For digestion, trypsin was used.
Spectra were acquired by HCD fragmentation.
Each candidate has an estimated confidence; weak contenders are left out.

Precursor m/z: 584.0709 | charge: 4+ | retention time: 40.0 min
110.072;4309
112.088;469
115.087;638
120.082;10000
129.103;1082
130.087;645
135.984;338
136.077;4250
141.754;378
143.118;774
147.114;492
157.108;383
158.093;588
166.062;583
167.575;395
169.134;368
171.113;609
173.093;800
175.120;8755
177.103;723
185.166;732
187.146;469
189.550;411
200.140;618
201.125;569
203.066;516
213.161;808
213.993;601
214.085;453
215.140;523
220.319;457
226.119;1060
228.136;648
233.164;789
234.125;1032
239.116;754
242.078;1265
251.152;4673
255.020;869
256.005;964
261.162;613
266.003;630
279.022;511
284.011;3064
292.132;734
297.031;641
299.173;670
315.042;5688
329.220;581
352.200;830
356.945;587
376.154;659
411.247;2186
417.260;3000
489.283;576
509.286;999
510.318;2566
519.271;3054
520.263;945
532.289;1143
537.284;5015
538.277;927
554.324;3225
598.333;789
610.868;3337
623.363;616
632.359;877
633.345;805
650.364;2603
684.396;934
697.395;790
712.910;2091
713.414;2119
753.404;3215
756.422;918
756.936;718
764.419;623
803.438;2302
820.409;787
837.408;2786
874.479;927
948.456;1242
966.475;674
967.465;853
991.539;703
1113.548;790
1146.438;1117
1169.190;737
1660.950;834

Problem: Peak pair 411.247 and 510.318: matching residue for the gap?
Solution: Gap 99.071: valine (V), residue mass 99.068.

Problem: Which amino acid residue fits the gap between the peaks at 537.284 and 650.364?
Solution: The two peaks differ by 113.080; this matches leucine or isoleucine (L/I), residue mass 113.084.

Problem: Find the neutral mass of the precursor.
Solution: 2332.254 Da [(m/z − 1.00728) × 4].

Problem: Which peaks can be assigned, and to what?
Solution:
* 120.082 = imm. F
* 175.120 = y1
* 537.284 = b5
* 251.152 = b2
* 110.072 = imm. H
* 610.868 = y11^2
* 554.324 = y10^2
* 753.404 = y7
* 519.271 = b5-H2O
* 650.364 = b6
* 510.318 = y4
* 411.247 = y3
* 713.414 = y13^2 13C
* 712.910 = y13^2
* 948.456 = b10-H2O
* 509.286 = a5
* 520.263 = b5-NH3
* 684.396 = y12^2
* 756.422 = y14^2
* 632.359 = b6-H2O
* 352.200 = b3
* 213.161 = internal-LV
* 633.345 = b6-NH3
* 173.093 = internal-TA
* 1113.548 = b11
* 233.164 = internal-FL-CO
* 143.118 = internal-LG-CO
* 239.116 = internal-HT
* 292.132 = internal-SGF
* 185.166 = internal-LV-CO
* 991.539 = y19^2
* 966.475 = b10
* 299.173 = internal-ANL
* 228.136 = internal-NL
* 200.140 = internal-NL-CO
* 261.162 = internal-FL
* 171.113 = internal-LG
* 158.093 = y1-NH3
* 203.066 = internal-DS
* 112.088 = imm. R-NH3
* 157.108 = y1-H2O

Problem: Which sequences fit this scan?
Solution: LHTANLGDSGFLVVRGGEVVHR [high, 99%]

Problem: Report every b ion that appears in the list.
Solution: b2, b3, b5, b6, b10 and b11.

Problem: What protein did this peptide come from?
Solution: Protein phosphatase PTC7 homolog (PPTC7, Q8NI37), residues 151 to 172.

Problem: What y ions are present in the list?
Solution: y1, y3, y4, y7, y10, y11, y12, y13, y14 and y19.